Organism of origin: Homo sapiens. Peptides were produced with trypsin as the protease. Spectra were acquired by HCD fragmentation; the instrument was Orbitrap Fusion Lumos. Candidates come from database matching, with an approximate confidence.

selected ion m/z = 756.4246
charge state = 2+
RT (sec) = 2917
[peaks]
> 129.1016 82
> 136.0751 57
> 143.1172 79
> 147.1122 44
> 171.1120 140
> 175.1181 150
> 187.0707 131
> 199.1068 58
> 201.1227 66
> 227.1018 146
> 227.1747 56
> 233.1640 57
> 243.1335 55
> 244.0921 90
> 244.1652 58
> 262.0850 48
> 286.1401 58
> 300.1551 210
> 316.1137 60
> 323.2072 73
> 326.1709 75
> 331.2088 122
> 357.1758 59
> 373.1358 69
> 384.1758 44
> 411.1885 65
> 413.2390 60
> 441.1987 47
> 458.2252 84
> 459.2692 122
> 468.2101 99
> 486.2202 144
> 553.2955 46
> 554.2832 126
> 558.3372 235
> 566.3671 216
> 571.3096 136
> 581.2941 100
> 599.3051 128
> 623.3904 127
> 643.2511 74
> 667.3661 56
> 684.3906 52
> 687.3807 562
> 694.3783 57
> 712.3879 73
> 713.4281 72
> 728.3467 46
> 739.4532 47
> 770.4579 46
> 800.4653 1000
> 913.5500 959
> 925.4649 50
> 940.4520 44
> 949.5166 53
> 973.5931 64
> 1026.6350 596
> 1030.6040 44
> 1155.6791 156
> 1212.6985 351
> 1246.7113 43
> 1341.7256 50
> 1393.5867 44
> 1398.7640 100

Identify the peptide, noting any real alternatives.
{"LGEGELLLEVQGVR": "confident, 99%"}

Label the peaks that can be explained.
143.12 (a2), 171.11 (b2), 175.12 (y1), 187.07 (internal GE), 227.17 (internal LL), 243.13 (internal EL), 244.09 (internal GEG), 300.16 (b3), 316.11 (internal EGE), 331.21 (y3), 357.18 (b4), 373.14 (internal GEGE), 413.24 (internal GELL), 458.23 (a5), 459.27 (y4), 468.21 (b5-H2O), 486.22 (b5), 558.34 (y5), 571.31 (a6), 581.29 (b6-H2O), 599.31 (b6), 684.39 (a7), 687.38 (y6), 694.38 (b7-H2O), 712.39 (b7), 800.47 (y7), 913.55 (y8), 1026.64 (y9), 1155.68 (y10), 1212.70 (y11), 1398.76 (y13)

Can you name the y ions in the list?
y1, y3, y4, y5, y6, y7, y8, y9, y10, y11 and y13.

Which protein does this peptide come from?
Membrane-associated guanylate kinase, WW and PDZ domain-containing protein 1 (MAGI1, Q96QZ7), residues 64 to 77.